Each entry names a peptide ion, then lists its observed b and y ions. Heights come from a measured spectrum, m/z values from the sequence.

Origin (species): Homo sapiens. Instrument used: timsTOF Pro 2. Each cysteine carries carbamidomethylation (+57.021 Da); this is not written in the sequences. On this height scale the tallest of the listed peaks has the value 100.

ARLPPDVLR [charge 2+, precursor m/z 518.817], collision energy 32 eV
	228.1455 Th / 52 "b2"
	341.2296 Th / 48 "b3"
	387.2714 Th / 53 "y3"
	438.2823 Th / 51 "b4"
	502.2984 Th / 13 "y4"
	599.3511 Th / 48 "y5"
	650.3621 Th / 49 "b6"
	696.4039 Th / 69 "y6"
	749.4305 Th / 40 "b7"
	809.4880 Th / 100 "y7"
	862.5145 Th / 39 "b8"

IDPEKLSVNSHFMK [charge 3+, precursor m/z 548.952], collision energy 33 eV
	425.2217 Th / 12 "y3"
	455.2137 Th / 45 "b4"
	562.2806 Th / 21 "y4"
	583.3086 Th / 24 "b5"
	595.8212 Th / 31 "y10++"
	649.3126 Th / 47 "y5"
	696.3926 Th / 12 "b6"
	708.8688 Th / 100 "y12++"
	763.3556 Th / 66 "y6"
	766.3823 Th / 39 "y13++"
	862.4240 Th / 21 "y7"
	949.4560 Th / 12 "y8"
	1062.5400 Th / 22 "y9"
	1190.6350 Th / 30 "y10"

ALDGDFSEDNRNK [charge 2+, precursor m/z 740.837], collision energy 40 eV
	472.2038 Th / 60 "b5"
	531.2997 Th / 100 "y4"
	619.2722 Th / 48 "b6"
	646.3267 Th / 86 "y5"
	706.3043 Th / 27 "b7"
	775.3693 Th / 78 "y6"
	862.4013 Th / 92 "y7"
	1009.4697 Th / 83 "y8"
	1124.4967 Th / 18 "y9"
	1181.5182 Th / 50 "y10"
	1220.5178 Th / 36 "b11"
	1296.5450 Th / 38 "y11"

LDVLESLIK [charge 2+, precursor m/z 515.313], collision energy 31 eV
	229.1183 Th / 43 "b2"
	260.1969 Th / 82 "y2"
	328.1867 Th / 35 "b3"
	460.3130 Th / 53 "y4"
	570.3134 Th / 61 "b5"
	589.3555 Th / 74 "y5"
	657.3454 Th / 54 "b6"
	702.4396 Th / 79 "y6"
	770.4294 Th / 49 "b7"
	801.5081 Th / 100 "y7"
	916.5350 Th / 51 "y8"